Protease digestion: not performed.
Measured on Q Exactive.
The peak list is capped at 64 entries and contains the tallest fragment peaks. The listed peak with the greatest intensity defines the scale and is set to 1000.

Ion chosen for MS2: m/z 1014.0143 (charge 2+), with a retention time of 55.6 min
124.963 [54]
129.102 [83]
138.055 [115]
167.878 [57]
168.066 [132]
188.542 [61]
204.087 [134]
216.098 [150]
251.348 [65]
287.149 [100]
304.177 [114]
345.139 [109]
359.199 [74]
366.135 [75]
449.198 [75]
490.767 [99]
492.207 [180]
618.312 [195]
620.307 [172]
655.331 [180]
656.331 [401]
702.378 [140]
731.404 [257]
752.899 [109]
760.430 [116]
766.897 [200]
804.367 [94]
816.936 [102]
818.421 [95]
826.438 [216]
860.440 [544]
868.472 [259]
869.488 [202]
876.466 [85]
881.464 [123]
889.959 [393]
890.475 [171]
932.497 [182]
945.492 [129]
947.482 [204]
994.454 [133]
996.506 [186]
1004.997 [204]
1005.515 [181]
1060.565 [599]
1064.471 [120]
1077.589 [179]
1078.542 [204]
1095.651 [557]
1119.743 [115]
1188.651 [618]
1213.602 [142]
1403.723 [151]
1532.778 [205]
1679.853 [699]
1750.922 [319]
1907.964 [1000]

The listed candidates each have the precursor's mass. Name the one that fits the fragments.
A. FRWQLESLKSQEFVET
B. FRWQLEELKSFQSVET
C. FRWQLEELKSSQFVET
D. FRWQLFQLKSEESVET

A, peptide FRWQLESLKSQEFVET.

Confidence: very high
Ions assigned: internal SQ = 216.098, b_2-NH3 = 287.149, b_2 = 304.177, internal SQE = 345.139, internal SQEF = 492.207, b_4 = 618.312, b_11^2+ = 702.378, b_5 = 731.404, b_12^2+ = 766.897, b_6 = 860.440, b_14-NH3^2+ = 881.464, b_14^2+ = 889.959, b_15-H2O^2+ = 945.492, b_7 = 947.482, p-H2O^2+ = 1004.997, p-NH3^2+ = 1005.515, b_8 = 1060.565, b_9 = 1188.651, b_11 = 1403.723, b_12 = 1532.778, b_13 = 1679.853, b_15 = 1907.964